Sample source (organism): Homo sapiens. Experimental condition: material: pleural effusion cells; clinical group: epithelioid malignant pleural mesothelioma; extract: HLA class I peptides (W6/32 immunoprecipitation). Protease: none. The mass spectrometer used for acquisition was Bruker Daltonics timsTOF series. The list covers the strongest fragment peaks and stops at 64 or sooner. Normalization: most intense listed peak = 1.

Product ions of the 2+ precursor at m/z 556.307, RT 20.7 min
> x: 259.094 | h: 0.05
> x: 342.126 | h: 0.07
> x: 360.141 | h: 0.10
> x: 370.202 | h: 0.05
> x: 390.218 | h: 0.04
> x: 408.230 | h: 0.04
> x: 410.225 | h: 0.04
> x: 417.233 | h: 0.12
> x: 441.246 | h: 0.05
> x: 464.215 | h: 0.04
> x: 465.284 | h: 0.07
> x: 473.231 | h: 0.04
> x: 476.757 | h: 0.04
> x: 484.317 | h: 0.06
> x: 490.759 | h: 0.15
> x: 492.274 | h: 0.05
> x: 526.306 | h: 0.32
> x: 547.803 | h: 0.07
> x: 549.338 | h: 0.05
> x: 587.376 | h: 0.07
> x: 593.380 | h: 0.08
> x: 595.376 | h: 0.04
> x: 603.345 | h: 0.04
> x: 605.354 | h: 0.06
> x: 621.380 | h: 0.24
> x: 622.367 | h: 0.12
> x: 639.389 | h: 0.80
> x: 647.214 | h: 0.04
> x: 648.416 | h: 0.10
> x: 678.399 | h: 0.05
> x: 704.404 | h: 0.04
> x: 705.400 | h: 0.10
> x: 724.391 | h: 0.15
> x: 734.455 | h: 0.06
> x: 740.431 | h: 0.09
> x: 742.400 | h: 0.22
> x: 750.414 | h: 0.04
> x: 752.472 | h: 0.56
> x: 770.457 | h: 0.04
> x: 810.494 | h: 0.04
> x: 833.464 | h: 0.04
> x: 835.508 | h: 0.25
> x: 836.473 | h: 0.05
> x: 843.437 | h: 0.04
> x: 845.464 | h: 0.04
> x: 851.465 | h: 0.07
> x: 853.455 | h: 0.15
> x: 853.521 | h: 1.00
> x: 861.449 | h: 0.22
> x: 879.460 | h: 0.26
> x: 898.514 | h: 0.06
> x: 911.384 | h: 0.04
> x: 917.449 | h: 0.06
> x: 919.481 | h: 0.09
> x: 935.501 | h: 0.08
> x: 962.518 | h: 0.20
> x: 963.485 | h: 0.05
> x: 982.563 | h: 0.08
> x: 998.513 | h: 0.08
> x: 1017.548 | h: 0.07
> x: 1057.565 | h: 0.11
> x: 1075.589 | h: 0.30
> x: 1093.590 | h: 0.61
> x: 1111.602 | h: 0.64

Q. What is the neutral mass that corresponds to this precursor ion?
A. Multiplying (m/z − 1.00728) by 2 gives a neutral mass of 1110.599 Da.

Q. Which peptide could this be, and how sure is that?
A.
#1 EETILRHTL, probability 0.99

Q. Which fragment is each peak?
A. y3 = 370.202, y4 = 526.306, y5 = 639.389, y6 = 752.472, y7 = 853.521, y8 = 982.563, b2 = 259.094, b3 = 360.141, b6 = 742.400, b7 = 879.460, b8++ = 490.759, y5-H2O = 621.380, y5-NH3 = 622.367, y6-H2O = 734.455, y7-H2O = 835.508, b3-H2O = 342.126, b6-H2O = 724.391, b7-H2O = 861.449, b8-NH3 = 963.485, a7 = 851.465, p = 1111.602, int(TILR) = 484.317

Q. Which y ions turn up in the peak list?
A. y3, y4, y5, y6, y7 and y8.

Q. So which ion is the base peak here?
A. m/z 853.521 is identified as y7, representing the last 7 residues (TILRHTL), charge 1+.

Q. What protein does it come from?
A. Oxysterol-binding protein-related protein 9 (OSBPL9, Q96SU4), residues 95 to 103.